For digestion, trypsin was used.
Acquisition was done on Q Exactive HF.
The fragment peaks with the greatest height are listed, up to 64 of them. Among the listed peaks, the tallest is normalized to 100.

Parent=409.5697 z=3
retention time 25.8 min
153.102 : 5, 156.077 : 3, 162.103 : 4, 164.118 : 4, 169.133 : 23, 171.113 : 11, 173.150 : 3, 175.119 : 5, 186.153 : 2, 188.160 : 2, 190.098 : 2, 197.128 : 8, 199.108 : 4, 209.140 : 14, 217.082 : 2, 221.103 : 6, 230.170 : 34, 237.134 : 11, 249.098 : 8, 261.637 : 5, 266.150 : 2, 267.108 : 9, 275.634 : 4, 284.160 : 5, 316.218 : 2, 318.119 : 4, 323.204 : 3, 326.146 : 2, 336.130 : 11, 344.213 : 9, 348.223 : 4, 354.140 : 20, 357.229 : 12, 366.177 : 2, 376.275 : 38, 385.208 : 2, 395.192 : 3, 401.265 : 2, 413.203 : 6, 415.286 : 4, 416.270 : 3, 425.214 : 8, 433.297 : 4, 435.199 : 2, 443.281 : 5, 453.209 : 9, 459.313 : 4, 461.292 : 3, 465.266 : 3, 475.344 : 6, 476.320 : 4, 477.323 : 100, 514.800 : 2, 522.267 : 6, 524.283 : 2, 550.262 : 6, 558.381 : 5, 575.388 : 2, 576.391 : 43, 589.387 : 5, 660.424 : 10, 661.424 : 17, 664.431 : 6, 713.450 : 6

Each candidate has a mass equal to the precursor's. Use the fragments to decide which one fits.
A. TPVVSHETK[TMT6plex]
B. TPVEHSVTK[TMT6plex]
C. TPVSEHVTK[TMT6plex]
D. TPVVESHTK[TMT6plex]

Result: C, TPVSEHVTK[TMT6plex].

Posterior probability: 99%
Interpreted peaks: 169.133: internal PV-CO; 171.113: a2+; 197.128: internal PV; 199.108: b2+; 209.140: internal HV-CO; 217.082: internal SE; 230.170: cleaved tag; 237.134: internal HV; 249.098: internal EH-H2O; 266.150: internal PVS-H2O; 267.108: internal EH; 284.160: internal PVS; 336.130: internal SEH-H2O; 348.223: y4-H2O++; 354.140: internal SEH; 357.229: y4++; 366.177: internal EHV; 376.275: y1+; 385.208: b4+; 413.203: internal PVSE; 453.209: internal VSEH; 459.313: y2-H2O+; 465.266: y6++; 477.323: y2+; 514.800: y7++; 550.262: internal PVSEH; 558.381: y3-H2O+; 576.391: y3+; 713.450: y4+